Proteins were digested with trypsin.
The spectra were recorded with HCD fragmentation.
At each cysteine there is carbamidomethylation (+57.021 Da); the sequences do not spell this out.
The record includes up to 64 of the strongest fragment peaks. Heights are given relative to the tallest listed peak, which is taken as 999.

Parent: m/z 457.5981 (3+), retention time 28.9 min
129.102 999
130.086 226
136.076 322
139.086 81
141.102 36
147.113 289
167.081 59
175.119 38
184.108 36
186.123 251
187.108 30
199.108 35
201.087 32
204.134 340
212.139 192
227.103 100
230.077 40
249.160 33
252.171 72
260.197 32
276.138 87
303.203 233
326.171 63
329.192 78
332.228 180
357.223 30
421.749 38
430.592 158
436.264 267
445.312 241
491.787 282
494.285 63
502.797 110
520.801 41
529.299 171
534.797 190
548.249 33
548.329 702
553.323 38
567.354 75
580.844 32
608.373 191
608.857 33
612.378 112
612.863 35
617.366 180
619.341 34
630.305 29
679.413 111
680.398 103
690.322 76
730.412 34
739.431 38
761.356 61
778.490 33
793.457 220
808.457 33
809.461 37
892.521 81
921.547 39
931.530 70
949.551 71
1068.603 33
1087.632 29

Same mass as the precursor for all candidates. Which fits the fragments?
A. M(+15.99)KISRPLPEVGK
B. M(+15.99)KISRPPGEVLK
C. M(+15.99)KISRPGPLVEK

A, which is M(+15.99)KISRPLPEVGK. Matched b and y fragment ions: 11 for A, 7 for B and 6 for C.

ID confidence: very high
Explained peaks:
y1-H2O	129.102
y10^2	548.329
y2	204.134
y1	147.113
y9^2	491.787
precursor-CH4SO^3	436.264
y2-H2O	186.123
y3	303.203
y1-NH3	130.086
b2-CH4SO	212.139
b9^2	534.797
y5	529.299
y11^2	612.378
b2	276.138
PEV internal	326.171
y7	739.431
b7^2	421.749
b7-CH4SO	778.490
ISR internal	357.223
y2-NH3	187.108